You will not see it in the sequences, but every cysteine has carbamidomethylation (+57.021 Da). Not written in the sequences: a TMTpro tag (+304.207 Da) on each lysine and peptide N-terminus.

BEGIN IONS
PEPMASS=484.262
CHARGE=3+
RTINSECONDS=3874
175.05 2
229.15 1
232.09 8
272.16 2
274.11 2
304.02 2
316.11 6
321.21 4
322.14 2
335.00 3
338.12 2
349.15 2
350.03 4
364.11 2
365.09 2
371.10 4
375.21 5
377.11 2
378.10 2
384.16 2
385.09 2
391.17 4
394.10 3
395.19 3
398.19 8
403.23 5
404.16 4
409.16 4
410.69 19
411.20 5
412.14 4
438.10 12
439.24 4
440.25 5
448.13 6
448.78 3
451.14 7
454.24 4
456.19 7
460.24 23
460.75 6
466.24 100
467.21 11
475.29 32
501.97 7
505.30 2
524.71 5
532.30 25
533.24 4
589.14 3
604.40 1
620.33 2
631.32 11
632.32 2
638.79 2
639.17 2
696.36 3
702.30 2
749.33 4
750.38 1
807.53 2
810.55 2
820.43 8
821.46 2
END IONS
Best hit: SLDEAVEEVR (prob. 0.90)
Molecular formula: C55[13C]7H104N14[15N]2O23
Calculated mass: 1449.7636 Da
Share of listed intensity explained: 26%
Cleavages seen: 8 of 9
From protein: Putative transmembrane protein (KY5_6390c, A0A291QIM0)
Protein's organism: Streptomyces formicae
Identified fragments:
175.05,y1
274.11,y2
403.23,y3
410.69,b5²⁺
460.24,b6²⁺
505.30,b2
532.30,y4
533.24,y4 13C
620.33,b3
631.32,y5
632.32,y5 13C
749.33,b4
750.38,b4 13C
820.43,b5
821.46,b5 13C

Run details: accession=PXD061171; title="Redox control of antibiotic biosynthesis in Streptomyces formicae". Species sampled: Streptomyces formicae. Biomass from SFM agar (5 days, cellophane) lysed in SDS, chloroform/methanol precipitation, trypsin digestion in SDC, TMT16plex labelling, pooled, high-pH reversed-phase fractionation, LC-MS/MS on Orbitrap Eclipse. Recorded for this sample: material: whole-cell biomass; medium: SFM agar; time: 5 days growth. Protein cleavage by trypsin. Acquisition details: instrument Orbitrap Eclipse, fragmentation CID. Fragment tolerance: 0.5 m/z.